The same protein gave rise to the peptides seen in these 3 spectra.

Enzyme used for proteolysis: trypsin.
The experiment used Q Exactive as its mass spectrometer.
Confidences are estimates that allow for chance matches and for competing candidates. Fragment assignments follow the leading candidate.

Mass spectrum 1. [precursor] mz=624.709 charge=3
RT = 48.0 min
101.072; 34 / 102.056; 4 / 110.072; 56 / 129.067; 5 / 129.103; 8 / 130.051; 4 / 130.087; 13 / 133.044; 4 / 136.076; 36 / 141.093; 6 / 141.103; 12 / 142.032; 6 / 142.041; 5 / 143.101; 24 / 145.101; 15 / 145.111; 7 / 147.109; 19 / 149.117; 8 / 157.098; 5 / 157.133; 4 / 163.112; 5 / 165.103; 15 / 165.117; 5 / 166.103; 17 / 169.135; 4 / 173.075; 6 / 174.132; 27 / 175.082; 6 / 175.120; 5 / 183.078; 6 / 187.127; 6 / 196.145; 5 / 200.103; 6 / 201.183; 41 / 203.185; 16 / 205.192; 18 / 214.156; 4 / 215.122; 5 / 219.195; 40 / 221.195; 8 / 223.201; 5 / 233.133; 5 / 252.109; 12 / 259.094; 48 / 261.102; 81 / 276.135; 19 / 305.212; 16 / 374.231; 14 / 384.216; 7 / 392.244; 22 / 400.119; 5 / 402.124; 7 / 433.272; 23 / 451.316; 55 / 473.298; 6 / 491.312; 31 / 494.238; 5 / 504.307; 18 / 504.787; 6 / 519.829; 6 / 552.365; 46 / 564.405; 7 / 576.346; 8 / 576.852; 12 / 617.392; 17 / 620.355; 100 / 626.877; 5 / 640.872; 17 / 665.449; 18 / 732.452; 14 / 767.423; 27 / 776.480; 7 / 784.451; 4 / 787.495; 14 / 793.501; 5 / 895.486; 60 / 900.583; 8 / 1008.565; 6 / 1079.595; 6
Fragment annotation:
451.316	y1+
552.365	y2+
665.449	y3+
793.501	y4+
626.877	y8++
392.244	b1+
491.312	b2+
620.355	b3+
767.423	b4+
895.486	b5+
1008.565	b6+
1079.595	b7+
776.480	y4-NH3+
473.298	b2-H2O+
101.072	imm. Q
102.056	imm. E
305.212	tag ion
Top candidate: [iTRAQ8plex]-SVEFQLAQLTK[iTRAQ8plex]
Chance of being right: 0.90

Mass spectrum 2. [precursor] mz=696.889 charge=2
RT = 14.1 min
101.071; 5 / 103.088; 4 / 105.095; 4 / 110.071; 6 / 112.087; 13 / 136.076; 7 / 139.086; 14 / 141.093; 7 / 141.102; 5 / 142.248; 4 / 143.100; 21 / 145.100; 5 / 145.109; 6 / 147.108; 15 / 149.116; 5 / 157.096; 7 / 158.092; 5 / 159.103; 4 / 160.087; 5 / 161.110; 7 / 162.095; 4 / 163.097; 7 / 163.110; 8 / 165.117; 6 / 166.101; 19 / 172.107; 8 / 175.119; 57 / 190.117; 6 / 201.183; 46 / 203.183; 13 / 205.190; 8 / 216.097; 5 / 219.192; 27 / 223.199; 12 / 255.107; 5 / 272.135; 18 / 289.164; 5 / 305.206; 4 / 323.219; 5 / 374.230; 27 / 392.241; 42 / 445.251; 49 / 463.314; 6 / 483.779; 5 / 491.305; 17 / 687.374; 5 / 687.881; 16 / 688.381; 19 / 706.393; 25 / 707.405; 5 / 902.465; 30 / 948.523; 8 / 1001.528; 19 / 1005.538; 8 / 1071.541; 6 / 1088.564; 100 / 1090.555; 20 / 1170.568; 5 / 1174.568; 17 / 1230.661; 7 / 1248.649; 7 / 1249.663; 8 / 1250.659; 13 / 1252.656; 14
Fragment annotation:
175.119	y1+
289.164	y2+
445.251	y4+
687.374	y6+
902.465	y8+
1001.528	y9+
392.241	b1+
491.305	b2+
706.393	b4+
948.523	b6+
1005.538	b7+
158.092	y1-NH3+
272.135	y2-NH3+
463.314	a2+
687.881	parent-H2O++
688.381	parent-NH3++
101.071	imm. Q
112.087	imm. R-NH3
Top candidate: [iTRAQ8plex]-SVSQLEGVNR
Chance of being right: 0.99

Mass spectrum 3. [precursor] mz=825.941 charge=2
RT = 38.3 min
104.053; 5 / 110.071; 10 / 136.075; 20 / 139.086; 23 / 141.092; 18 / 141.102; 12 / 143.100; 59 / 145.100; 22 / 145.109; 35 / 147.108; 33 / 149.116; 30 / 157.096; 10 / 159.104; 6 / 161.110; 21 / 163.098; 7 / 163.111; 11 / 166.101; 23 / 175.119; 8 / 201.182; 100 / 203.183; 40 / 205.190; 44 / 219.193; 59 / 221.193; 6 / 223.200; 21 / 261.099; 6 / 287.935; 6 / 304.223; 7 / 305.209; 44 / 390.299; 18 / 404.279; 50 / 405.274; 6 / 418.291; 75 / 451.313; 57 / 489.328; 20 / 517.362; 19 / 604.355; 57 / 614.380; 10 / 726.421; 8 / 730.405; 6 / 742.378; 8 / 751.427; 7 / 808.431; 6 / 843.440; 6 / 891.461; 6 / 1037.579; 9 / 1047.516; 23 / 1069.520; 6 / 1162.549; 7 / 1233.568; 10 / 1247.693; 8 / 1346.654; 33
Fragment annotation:
451.313	y1+
742.378	y3+
843.440	y4+
1047.516	y6+
1162.549	y7+
1233.568	y8+
418.291	b1+
489.328	b2+
604.355	b3+
751.427	b4+
808.431	b5+
1069.520	b7+
891.461	b6-H2O+
390.299	a1+
104.053	imm. M
305.209	tag ion
Top candidate: [iTRAQ8plex]-LADFGTC[Carbamidomethyl]MK[iTRAQ8plex]
Chance of being right: 0.99

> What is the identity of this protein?
Rho-associated protein kinase (ROCK1, A0A2U3TAX1).

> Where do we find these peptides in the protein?
LADFGTCMK (216-224), SVSQLEGVNR (574-583), SVEFQLAQLTK (820-830).

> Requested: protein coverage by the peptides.
A total of 30 of 1360 residues (2%).